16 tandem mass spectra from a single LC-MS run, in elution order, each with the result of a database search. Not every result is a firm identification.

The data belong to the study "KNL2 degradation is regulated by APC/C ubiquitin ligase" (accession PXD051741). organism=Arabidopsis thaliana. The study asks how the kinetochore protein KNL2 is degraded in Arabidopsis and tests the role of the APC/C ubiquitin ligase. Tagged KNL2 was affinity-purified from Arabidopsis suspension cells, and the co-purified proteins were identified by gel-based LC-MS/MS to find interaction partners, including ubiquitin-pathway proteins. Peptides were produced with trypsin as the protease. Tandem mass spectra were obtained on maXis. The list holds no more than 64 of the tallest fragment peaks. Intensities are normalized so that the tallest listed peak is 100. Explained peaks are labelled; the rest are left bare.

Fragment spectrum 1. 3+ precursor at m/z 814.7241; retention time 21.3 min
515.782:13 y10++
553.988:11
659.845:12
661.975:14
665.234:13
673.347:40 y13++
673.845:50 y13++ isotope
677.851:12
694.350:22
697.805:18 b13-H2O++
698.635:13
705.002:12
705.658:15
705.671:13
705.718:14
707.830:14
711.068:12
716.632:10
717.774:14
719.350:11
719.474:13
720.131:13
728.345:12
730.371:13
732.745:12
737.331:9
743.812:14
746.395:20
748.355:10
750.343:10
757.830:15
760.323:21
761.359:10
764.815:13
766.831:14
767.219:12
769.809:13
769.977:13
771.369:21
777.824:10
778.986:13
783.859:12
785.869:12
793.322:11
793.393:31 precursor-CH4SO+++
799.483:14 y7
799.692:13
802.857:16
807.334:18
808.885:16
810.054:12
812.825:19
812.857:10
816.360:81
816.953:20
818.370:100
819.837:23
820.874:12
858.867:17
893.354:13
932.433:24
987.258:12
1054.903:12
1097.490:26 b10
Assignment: SEILHSSNNDPM(+15.99)ASGSASQPLKR
Reliability: tentative
Observed mass: 2441.150 Da

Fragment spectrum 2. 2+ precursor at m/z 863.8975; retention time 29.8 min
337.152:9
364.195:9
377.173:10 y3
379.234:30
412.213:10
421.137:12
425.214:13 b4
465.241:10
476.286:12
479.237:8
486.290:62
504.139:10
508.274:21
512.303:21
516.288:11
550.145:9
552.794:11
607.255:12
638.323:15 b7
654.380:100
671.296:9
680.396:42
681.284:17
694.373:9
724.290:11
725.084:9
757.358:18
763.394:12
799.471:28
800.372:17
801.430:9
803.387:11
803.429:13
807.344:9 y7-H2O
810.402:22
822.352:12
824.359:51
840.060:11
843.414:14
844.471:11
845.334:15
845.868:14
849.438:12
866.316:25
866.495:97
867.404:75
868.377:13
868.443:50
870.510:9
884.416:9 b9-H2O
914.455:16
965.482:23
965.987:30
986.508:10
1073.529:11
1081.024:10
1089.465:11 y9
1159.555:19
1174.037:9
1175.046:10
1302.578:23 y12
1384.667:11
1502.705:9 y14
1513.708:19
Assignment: SHSIGGVTYPSYTDDK
Reliability: fairly confident
Formula: C75H111N19O28
Observed mass: 1725.780 Da

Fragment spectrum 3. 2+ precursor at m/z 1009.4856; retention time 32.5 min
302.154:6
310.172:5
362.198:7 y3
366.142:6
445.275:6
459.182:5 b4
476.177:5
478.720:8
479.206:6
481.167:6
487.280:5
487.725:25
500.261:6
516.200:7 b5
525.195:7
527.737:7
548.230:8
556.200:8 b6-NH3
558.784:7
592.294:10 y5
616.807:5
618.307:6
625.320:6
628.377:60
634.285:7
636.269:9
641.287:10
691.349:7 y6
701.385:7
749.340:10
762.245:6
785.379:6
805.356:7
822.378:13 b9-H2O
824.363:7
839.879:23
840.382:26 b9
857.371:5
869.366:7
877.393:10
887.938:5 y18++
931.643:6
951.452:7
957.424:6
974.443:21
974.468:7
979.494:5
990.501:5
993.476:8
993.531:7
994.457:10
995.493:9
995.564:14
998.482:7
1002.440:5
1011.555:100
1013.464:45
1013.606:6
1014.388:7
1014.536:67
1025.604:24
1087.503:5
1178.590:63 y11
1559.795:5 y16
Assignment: DQSQGGPGLPSTTTVTESQK
Reliability: fairly confident
Formula: C82H136N24O35
Observed mass: 2016.957 Da

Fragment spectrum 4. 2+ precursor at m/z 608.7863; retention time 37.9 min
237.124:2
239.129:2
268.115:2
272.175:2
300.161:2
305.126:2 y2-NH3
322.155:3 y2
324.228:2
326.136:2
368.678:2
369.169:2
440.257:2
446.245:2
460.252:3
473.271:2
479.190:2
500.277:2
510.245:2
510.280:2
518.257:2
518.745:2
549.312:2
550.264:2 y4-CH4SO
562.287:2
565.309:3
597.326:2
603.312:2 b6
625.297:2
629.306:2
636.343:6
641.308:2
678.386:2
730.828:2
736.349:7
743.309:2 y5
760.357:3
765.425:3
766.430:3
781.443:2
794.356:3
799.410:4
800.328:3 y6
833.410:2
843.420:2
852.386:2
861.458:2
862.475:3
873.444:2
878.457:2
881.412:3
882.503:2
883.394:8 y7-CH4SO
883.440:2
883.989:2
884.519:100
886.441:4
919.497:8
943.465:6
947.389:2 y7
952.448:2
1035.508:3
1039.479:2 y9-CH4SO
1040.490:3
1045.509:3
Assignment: IGVFGEYEM(+15.99)R
Reliability: fairly confident
Formula: C54H81N13O17S
Observed mass: 1215.558 Da

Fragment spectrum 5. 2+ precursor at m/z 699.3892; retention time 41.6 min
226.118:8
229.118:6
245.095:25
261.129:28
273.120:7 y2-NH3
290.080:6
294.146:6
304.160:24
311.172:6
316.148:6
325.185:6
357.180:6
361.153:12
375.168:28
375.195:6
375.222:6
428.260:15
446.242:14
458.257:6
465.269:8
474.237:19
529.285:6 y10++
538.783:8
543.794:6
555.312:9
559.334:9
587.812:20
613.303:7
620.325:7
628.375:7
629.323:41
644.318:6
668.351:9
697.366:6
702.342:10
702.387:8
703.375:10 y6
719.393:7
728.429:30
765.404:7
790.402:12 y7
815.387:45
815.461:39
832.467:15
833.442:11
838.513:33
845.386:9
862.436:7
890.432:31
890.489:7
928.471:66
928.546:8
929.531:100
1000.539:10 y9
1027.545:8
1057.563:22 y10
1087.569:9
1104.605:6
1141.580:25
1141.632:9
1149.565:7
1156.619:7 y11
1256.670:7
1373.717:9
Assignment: QLVGPLSTQLADR
Reliability: fairly confident
Formula: C60H104N18O20
Observed mass: 1396.764 Da

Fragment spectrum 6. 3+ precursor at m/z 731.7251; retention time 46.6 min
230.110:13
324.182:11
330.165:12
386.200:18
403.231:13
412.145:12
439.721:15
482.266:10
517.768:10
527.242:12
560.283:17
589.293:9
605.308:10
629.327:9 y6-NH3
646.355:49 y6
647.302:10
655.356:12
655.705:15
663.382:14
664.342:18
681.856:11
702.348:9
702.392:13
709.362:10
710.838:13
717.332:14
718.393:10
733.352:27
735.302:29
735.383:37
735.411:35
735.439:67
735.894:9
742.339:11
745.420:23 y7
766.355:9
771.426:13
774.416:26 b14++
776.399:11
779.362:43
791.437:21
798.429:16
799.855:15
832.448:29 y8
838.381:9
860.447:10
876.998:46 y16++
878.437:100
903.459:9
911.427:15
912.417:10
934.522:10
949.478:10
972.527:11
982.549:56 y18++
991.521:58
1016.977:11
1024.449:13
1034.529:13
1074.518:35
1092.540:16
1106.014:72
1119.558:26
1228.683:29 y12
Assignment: NDPNPLWKPVSLSVQQVGSK
Reliability: fairly confident
Formula: C98H157N27O30
Observed mass: 2192.153 Da

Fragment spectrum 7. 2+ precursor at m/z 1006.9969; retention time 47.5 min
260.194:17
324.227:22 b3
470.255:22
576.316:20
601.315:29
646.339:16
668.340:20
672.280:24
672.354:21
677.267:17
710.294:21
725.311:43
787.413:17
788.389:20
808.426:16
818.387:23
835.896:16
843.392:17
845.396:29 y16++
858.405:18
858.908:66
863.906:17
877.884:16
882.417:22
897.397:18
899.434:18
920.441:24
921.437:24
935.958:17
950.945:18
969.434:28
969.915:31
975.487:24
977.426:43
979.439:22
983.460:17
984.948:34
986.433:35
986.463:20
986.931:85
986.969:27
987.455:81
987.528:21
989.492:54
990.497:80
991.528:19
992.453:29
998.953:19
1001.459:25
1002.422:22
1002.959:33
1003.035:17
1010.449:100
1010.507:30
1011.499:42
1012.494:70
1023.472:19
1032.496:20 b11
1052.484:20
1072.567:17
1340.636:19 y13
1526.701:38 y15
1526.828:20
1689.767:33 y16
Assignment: LPLYGEGGSSAQTFTDTIR
Reliability: tentative
Other contenders: LPIYGEGGSSAQTFTDTIR, tentative
Observed mass: 2011.979 Da

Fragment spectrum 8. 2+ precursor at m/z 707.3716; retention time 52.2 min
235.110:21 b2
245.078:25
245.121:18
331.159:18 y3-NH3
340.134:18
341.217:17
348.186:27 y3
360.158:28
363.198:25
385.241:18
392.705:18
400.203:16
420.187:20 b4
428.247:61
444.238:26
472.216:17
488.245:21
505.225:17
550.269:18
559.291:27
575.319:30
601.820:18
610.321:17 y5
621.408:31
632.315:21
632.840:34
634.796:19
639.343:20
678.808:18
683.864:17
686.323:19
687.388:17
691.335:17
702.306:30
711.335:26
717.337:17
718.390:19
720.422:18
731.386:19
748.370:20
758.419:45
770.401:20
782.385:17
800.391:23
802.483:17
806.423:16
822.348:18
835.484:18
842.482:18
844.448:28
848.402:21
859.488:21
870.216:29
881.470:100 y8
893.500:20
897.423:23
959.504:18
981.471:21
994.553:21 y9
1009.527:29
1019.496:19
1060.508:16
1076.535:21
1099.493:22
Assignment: SFNALLSAYVNSK
Reliability: fairly confident
Formula: C64H100N16O20
Observed mass: 1412.729 Da

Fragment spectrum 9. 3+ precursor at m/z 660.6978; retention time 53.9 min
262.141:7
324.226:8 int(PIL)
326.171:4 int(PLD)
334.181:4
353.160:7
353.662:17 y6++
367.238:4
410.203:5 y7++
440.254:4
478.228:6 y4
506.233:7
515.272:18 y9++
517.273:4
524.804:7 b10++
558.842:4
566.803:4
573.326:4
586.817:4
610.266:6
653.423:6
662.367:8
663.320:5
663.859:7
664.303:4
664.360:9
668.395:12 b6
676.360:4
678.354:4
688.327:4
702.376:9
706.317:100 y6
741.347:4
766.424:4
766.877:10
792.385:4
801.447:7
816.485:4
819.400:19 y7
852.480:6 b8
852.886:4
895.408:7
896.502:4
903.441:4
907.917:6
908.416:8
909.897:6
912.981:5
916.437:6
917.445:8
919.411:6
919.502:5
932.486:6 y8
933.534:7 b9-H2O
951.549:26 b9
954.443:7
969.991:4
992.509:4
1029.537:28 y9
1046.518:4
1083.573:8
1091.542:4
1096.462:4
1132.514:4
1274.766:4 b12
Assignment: TKPLDIPSVPILPMDTSR
Reliability: fairly confident
Formula: C88H150N22O27S
Observed mass: 1979.072 Da

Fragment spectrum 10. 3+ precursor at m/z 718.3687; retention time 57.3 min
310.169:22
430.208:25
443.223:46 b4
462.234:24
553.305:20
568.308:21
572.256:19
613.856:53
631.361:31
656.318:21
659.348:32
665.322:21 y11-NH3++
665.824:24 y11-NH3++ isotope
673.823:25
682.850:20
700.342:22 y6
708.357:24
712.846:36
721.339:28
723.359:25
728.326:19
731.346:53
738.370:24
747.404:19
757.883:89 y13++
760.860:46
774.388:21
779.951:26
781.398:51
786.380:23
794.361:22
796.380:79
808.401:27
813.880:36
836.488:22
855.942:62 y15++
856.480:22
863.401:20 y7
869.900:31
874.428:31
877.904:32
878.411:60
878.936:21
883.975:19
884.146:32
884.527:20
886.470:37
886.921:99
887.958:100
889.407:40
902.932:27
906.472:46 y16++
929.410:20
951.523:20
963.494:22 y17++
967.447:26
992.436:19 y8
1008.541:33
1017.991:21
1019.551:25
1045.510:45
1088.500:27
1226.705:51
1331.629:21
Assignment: NLNTPVPAIIQEYVDHSSR
Reliability: fairly confident
Formula: C94H149N27O31
Observed mass: 2152.084 Da

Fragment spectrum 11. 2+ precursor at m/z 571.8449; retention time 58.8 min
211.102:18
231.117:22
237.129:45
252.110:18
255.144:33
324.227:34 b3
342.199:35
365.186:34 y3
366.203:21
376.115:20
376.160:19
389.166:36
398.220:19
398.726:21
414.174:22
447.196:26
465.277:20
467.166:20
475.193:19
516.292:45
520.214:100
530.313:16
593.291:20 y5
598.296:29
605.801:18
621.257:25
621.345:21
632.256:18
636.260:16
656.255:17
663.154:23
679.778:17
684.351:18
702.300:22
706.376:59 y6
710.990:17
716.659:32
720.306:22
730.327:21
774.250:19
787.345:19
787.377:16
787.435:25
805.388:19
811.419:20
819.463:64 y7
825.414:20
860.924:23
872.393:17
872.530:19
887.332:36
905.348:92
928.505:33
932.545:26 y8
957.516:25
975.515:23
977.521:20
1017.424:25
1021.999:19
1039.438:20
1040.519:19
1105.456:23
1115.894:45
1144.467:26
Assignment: IPLILEVMSK
Reliability: fairly confident
Formula: C53H95N11O14S
Observed mass: 1141.675 Da

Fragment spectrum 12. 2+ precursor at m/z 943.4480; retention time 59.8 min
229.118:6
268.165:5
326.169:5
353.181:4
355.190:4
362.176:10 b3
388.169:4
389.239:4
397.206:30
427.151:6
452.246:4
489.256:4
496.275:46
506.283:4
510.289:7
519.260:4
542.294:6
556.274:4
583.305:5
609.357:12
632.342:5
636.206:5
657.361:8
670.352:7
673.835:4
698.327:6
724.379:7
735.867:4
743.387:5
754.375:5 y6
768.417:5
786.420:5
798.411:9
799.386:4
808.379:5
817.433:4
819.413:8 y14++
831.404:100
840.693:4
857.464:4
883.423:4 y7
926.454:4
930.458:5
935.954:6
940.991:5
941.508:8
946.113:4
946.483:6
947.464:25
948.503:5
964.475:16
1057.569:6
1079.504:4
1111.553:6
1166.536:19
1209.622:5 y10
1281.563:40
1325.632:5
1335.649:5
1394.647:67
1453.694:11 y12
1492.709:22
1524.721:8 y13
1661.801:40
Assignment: M(+15.99)TLAEDVNLEEFVMTK
Reliability: fairly confident
Other contenders: MTLSEDVNLEEFVMTK, doubtful
Formula: C81H132N18O29S2
Observed mass: 1884.881 Da

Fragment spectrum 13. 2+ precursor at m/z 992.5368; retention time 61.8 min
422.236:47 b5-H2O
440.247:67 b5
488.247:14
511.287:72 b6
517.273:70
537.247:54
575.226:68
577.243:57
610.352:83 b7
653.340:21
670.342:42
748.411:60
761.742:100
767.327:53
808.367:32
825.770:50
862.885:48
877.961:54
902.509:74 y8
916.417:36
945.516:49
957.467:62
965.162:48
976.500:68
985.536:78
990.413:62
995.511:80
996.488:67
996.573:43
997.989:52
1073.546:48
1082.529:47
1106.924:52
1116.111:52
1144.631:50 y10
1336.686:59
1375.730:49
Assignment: APLSAAVTEEISLATQLNR
Reliability: fairly confident
Formula: C85H146N24O30
From protein: (thale cress) hypothetical protein (At1g27090, A0A178W3A8)
Residues: 71-89
Species: Arabidopsis thaliana
Observed mass: 1983.059 Da

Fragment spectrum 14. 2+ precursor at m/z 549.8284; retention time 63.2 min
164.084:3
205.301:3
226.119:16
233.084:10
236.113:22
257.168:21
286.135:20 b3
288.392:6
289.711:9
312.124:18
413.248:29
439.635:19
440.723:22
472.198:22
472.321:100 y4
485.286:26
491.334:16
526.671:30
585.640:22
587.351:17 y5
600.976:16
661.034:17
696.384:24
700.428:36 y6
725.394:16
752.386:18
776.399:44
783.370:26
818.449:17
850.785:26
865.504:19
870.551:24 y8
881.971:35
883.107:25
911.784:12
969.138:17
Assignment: IDGILDAILR
Reliability: confident
Formula: C49H87N13O15
Observed mass: 1097.642 Da

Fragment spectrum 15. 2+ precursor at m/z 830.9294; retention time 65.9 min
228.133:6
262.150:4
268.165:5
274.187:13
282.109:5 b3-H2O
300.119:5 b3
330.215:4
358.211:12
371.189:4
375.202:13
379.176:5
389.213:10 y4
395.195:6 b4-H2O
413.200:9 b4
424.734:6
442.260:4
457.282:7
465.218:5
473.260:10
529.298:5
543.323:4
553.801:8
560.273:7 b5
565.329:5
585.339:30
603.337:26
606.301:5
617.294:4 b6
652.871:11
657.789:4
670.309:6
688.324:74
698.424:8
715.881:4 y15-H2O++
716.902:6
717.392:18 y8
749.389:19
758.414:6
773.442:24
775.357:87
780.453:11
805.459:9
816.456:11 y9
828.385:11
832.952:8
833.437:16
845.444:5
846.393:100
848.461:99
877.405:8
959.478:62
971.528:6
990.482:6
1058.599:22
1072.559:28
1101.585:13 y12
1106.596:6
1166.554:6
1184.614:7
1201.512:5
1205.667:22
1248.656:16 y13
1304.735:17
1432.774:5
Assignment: DPSLFGDLVGSAIGQGK
Reliability: fairly confident
Formula: C73H117N19O25
Observed mass: 1659.844 Da

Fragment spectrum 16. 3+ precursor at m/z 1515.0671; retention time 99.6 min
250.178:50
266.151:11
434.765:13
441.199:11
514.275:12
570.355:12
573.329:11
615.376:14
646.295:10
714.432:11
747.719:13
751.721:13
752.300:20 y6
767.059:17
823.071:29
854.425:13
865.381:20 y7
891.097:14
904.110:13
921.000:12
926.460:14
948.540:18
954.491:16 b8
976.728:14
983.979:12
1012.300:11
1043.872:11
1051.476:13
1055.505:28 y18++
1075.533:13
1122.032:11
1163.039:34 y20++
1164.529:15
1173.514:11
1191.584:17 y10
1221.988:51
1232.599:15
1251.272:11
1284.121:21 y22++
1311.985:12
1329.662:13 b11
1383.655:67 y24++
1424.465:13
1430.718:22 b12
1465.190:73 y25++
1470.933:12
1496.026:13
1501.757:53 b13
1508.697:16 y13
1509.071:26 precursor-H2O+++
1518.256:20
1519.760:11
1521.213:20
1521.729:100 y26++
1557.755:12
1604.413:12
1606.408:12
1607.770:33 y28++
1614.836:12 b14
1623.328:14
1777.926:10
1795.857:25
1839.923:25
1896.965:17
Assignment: LDNLQQEIDFLTALYQAELSQMQTQISETNVILSM(+15.99)DNNR
Reliability: fairly confident
Formula: C193H312N52O70S2
From protein: Keratin, type II cytoskeletal 1 (KRT1, P04264)
Residues: 305-343
Species: Homo sapiens
Observed mass: 4542.179 Da